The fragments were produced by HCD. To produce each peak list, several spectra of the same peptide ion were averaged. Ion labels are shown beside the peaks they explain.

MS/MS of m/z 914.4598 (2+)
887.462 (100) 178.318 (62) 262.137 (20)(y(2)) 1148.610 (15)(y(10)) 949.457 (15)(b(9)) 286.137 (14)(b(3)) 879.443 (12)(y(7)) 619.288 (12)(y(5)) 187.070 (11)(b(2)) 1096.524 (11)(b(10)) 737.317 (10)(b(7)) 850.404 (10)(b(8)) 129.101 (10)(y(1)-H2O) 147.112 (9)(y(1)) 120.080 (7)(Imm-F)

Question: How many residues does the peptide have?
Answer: The peptide has 16 residues.

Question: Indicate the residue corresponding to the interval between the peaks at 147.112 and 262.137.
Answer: It works out to 115.025, which fits aspartate (D) (residue mass 115.027).

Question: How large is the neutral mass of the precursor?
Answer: 1826.905 Da, where the mass equals 2 times (m/z − 1.00728).

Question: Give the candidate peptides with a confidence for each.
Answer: DAVEQHGIVFIDEIDK [near certain]

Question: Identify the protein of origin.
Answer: ATP-dependent protease ATPase subunit HslU (hslU, P0A6H5), residues 245 to 260.